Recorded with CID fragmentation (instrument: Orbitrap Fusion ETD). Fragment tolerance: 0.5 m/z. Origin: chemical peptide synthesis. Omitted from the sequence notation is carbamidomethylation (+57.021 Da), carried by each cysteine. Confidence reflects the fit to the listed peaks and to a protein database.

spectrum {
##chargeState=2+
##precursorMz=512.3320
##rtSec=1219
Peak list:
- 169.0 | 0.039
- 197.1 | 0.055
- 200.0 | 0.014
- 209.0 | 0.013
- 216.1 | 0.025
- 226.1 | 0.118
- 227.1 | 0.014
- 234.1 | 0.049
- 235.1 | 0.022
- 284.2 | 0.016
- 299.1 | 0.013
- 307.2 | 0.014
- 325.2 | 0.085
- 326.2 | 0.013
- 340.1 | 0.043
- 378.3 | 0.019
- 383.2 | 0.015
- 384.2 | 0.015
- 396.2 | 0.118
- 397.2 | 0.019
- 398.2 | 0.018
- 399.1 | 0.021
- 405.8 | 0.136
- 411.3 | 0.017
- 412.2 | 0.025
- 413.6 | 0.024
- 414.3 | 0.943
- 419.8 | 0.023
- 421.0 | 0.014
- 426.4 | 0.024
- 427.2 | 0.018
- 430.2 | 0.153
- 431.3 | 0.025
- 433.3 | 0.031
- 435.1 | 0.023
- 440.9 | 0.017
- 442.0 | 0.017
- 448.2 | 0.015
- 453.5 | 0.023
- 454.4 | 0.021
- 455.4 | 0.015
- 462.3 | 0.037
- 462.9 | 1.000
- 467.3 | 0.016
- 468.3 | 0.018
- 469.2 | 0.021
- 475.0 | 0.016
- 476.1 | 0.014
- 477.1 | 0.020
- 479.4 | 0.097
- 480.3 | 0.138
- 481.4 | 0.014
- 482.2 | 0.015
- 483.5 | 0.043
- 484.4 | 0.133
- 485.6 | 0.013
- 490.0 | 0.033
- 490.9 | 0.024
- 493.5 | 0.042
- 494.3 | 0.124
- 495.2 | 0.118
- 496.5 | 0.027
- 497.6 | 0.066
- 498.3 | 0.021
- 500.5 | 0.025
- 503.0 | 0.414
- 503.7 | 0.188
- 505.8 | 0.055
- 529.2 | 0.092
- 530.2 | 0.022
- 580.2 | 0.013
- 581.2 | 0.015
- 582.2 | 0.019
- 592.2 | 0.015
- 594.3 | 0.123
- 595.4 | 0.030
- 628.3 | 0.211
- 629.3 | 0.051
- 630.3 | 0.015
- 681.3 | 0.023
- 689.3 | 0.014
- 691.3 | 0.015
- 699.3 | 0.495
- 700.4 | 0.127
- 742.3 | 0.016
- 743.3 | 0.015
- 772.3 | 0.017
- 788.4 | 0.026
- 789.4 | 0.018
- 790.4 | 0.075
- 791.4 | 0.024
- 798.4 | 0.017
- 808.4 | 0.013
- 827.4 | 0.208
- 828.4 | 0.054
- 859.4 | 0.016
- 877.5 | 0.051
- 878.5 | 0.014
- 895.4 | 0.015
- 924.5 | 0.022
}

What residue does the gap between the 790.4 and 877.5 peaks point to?
Delta = 87.1; match: serine (S) (residue mass 87.0).

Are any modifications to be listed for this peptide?
Nope.

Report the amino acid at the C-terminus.
K, that is, lysine.

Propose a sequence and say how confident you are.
{"VPKAVVPVSK": "secure"}

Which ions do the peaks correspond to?
169.0	a2
197.1	b2
216.1	y2-18
234.1	y2
325.2	b3
396.2	b4
397.2	b4 iso1
412.2	y4-18
414.3	y8^2
430.2	y4
431.3	y4 iso1
462.9	y9^2
503.0	precursor-18^2
529.2	y5
530.2	y5 iso1
594.3	b6
595.4	b6 iso1
628.3	y6
629.3	y6 iso1
681.3	y7-18
699.3	y7
700.4	y7 iso1
790.4	b8
791.4	b8 iso1
827.4	y8
828.4	y8 iso1
877.5	b9
878.5	b9 iso1
924.5	y9

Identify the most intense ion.
At m/z 462.9 the ion is y9^2, which denotes the last 9 residues (PKAVVPVSK), charge 2+.

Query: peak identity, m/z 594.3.
That peak, m/z 594.3, is b6: the first 6 residues (VPKAVV), charge 1+.

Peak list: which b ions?
b2, b3, b4, b6, b8 and b9.